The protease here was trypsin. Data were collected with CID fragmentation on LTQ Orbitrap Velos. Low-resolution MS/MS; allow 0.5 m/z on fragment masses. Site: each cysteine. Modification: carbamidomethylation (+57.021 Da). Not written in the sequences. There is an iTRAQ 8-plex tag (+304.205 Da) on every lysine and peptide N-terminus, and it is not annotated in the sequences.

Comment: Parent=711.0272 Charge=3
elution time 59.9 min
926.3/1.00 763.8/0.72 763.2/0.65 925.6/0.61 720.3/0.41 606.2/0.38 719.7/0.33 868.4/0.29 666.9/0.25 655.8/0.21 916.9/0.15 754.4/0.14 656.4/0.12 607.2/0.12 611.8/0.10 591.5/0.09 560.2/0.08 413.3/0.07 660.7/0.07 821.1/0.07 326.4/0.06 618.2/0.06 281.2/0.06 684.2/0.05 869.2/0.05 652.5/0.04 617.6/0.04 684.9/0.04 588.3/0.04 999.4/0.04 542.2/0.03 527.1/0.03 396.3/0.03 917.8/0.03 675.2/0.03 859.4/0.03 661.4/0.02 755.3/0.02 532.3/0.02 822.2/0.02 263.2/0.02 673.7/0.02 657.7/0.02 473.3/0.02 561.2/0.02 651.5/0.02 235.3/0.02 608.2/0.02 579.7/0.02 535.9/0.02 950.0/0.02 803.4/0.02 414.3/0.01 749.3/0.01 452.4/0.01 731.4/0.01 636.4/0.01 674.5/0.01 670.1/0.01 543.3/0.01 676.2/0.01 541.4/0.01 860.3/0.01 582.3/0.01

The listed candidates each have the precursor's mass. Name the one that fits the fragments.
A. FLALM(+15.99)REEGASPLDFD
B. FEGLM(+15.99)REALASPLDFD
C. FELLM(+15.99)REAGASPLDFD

Option A.

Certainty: 0.99
Peak annotations:
926.3: b14++
763.8: b11++
720.3: b10++
606.2: y5+
868.4: b13++ or a5+
655.8: b8++
916.9: b14-H2O++
754.4: b11-H2O++
607.2: y5+ M+1
591.5: b7++
281.2: y2+
588.3: y5-H2O+
999.4: b15++
396.3: y3+